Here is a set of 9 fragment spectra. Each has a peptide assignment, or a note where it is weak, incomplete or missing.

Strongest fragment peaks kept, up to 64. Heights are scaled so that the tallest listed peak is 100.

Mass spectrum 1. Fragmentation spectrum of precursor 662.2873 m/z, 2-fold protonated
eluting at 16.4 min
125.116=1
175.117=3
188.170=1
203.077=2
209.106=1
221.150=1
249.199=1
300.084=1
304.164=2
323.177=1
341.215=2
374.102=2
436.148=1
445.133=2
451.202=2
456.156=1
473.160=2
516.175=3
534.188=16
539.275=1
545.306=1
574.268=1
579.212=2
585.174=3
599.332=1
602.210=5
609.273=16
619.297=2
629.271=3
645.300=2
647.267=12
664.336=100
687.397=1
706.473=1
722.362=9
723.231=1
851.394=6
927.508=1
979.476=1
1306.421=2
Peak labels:
175.117  y1 +R
304.164  y2 +E
451.202  y3 +M[Oxidation]
609.273  y5 +AS
722.362  y6 +I
851.394  y7 +E
979.476  y8 +Q
473.160  b4
602.210  b5 +E
585.174  b5-NH3
Match: DDNQEIASM[Oxidation]ER, probability 99%
Modifications: oxidation on M9
Protein's organism: Homo sapiens

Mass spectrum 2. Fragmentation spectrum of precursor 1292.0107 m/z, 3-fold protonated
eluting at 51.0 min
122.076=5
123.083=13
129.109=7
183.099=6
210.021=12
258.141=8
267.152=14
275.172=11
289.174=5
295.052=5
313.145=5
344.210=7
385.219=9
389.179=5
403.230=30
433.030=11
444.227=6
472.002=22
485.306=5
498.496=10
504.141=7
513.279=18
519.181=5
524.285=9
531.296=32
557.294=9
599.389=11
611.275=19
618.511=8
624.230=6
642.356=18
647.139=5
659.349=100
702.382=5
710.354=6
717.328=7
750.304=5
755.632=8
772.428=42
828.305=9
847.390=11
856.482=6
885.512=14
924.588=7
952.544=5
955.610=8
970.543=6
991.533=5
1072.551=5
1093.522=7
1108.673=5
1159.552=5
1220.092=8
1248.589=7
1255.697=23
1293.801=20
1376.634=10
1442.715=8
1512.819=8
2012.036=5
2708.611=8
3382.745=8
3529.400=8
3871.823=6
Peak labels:
275.172  y2 +QK
403.230  y3 +Q
531.296  y4 +Q
659.349  y5 +Q
772.428  y6 +I
885.512  y7 +L
1255.697  y10 +QEL
1512.819  y13 +ASV
847.390  b8
1248.589  b13
1376.634  b14 +Q
258.141  y2-NH3
385.219  y3-H2O
513.279  y4-H2O
1159.552  b12-H2O
Match: M[Oxidation]EAGLSELSGSVAQTVTQLQTTLASVQELLIQQQQK, probability 90%
Modifications: oxidation on M1
Protein's organism: Homo sapiens

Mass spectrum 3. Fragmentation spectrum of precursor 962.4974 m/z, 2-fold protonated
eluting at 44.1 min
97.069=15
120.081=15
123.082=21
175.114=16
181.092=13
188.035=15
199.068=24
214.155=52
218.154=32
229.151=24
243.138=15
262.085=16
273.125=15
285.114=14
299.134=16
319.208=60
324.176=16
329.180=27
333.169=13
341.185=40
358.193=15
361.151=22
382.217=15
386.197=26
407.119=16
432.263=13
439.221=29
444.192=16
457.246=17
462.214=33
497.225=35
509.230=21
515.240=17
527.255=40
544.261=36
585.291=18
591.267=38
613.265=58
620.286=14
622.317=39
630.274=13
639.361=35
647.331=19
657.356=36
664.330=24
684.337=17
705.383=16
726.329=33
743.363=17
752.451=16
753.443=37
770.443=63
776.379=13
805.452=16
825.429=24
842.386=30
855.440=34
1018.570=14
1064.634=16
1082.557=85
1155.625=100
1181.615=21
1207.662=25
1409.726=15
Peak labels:
218.154  y2 +AK
855.440  y7
1082.557  y9 +NI
1181.615  y10 +V
1409.726  y12 +DL
705.383  y12 2+
386.197  b4
515.240  b5 +E
630.274  b6 +D
743.363  b7 +L
199.068  b2-NH3
726.329  b7-NH3
120.081  F immonium
Match: QSGIEDLVNIEM[Oxidation]FLTAK, probability 90%
Modifications: oxidation on M12
Protein's organism: Homo sapiens

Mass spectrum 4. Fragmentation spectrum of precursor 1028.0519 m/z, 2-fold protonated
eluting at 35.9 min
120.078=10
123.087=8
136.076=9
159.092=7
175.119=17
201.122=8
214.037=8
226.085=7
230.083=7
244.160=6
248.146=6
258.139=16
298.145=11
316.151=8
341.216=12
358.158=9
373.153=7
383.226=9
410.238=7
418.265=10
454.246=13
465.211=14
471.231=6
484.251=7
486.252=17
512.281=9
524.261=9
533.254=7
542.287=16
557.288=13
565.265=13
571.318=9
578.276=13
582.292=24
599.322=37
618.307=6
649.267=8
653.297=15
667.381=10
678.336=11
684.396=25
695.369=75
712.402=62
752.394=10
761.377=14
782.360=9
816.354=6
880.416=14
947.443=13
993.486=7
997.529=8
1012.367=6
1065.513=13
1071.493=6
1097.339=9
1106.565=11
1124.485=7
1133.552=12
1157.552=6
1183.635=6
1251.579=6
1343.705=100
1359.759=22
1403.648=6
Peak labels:
533.254  y5
761.377  y7 +DL
1133.552  y11
1343.705  y13 +PI
341.216  b3 +ILN
542.287  b5 +NS
599.322  b6 +G
712.402  b7 +L
201.122  y2-NH3
582.292  b6-NH3
695.369  b7-NH3
571.318  a6
358.158  int DLE
Match: ILNNSGLPITSAIDLEDAAK, probability 85%
Modifications: none
Protein's organism: Homo sapiens

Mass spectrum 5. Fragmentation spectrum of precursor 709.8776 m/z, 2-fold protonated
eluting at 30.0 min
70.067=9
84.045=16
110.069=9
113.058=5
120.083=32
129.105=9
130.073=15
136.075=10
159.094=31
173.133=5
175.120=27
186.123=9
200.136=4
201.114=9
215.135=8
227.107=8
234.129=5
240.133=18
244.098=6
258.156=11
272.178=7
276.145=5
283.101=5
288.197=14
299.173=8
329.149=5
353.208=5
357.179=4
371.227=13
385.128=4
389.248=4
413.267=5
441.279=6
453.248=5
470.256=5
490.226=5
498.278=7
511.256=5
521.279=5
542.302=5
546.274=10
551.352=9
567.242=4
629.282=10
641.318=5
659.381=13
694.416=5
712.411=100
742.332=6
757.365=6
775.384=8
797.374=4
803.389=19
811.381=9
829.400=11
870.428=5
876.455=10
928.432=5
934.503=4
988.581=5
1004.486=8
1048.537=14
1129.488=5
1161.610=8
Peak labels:
175.120  y1 +R
288.197  y2 +I
659.381  y5 +IEE
934.503  y7 +QF
1048.537  y8 +N
1161.610  y9 +I
371.227  b3 +EKI
240.133  b2-H2O
84.045  E-H2O immonium
120.083  F immonium
Match: EKINQFIEEIR, probability 99%
Modifications: none
Protein's organism: Homo sapiens

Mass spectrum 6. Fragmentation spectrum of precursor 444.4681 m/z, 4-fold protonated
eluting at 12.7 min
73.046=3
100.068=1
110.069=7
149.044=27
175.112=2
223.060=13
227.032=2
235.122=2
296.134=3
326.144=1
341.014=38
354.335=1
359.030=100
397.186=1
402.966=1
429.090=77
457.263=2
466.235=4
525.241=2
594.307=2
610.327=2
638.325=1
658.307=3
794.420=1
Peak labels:
658.307  y5
397.186  b4
525.241  b6 +AG
638.325  b7 +L
594.307  y5-CH4SO
610.327  a7
110.069  H immonium
Match: ATSHAGLSSAPHHM[Oxidation]AQR, probability 90%
Modifications: oxidation on M14
Protein's organism: Homo sapiens

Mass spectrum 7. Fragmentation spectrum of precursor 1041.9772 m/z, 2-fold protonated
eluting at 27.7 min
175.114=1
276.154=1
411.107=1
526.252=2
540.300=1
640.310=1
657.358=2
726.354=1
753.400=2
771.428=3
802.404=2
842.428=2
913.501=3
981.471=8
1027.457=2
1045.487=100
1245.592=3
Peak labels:
276.154  y2 +EK
526.252  y4 +SY
802.404  y6 +YL
Match: GIEM[Oxidation]YNQENSVYLSYEK, probability 60%

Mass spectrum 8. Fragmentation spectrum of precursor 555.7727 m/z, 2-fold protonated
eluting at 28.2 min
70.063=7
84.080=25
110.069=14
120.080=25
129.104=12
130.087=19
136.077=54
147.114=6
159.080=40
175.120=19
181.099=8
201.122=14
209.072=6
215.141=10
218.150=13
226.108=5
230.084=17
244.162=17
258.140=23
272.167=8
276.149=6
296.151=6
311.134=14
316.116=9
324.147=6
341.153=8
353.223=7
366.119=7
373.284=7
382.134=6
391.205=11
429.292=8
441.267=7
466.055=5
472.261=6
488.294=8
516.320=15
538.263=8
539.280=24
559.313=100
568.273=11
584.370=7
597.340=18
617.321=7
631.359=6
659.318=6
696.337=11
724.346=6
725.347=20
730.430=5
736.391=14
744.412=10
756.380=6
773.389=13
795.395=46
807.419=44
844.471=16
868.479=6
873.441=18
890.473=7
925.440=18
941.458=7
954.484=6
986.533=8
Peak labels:
147.114  y1 +K
724.346  y6
258.140  b2 +KE
129.104  y1-H2O
130.087  y1-NH3
84.080  K-NH3 immonium
136.077  Y immonium
Match: KEEDYADLK, probability 50%

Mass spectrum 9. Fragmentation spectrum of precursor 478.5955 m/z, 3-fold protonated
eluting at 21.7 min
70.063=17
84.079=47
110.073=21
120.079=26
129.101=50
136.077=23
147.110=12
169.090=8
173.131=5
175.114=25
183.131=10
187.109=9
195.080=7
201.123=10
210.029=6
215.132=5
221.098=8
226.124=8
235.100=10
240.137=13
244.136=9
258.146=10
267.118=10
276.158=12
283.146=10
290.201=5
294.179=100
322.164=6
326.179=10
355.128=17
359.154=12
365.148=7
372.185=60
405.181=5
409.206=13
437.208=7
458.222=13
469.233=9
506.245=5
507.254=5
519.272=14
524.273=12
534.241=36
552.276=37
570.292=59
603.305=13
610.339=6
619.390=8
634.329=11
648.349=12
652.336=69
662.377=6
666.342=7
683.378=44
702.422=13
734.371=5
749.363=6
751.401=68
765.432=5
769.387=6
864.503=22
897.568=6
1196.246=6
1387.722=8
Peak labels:
294.179  y2 +FK
409.206  y3 +D
652.336  y5 +DK
751.401  y6 +V
372.185  b4
469.233  b5 +P
570.292  b6 +T
683.378  b7 +L
129.101  y1-H2O
634.329  y5-H2O
734.371  y6-NH3
240.137  b3-NH3
120.079  b3-H2O 2+
552.276  b6-H2O
666.342  b7-NH3
359.154  int DKD
458.222  int VDKD
70.063  P immonium
84.079  K-NH3 immonium
Match: KGADPTLVDKDFK, probability 99%
Modifications: none
Protein's organism: Homo sapiens

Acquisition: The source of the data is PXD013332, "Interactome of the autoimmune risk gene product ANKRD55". The origin of the sample is Homo sapiens. Recorded for this sample: strain: HEK293; material: cells; genotype: overexpression of FLAG-ANKRD55 isoform 001; extract: total protein extract, FLAG immunoprecipitate; method: nanoLC-MS/MS, LTQ Orbitrap XL, DDA CID. Enzymatic digestion was performed using trypsin. Spectra were acquired by CID fragmentation.